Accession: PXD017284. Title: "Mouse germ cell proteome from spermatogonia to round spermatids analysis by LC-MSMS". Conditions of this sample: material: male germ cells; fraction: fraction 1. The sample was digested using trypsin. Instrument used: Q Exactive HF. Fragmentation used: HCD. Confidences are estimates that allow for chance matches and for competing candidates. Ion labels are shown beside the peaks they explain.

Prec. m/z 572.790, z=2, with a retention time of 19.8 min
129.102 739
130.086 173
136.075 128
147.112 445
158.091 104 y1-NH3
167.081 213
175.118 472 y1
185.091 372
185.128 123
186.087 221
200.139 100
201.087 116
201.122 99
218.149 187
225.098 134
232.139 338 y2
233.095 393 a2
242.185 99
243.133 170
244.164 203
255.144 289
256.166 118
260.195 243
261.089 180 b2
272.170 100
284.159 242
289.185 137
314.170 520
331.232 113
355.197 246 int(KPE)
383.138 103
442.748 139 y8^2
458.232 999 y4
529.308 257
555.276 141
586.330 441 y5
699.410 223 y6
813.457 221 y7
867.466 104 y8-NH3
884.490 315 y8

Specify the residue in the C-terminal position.
It is arginine (R).

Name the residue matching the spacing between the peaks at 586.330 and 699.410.
The gap amounts to 113.080; the matching residue is leucine or isoleucine (L/I) at residue mass 113.084.

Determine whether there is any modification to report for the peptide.
None to report.

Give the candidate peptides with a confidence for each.
EMANLKPEGR
Confidence: 99%

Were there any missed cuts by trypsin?
None present.

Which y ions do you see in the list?
y1, y2, y4, y5, y6, y7 and y8.

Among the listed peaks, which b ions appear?
b2.

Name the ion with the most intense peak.
The signal at m/z 458.232 corresponds to y4, namely the last 4 residues (PEGR), charge 1+.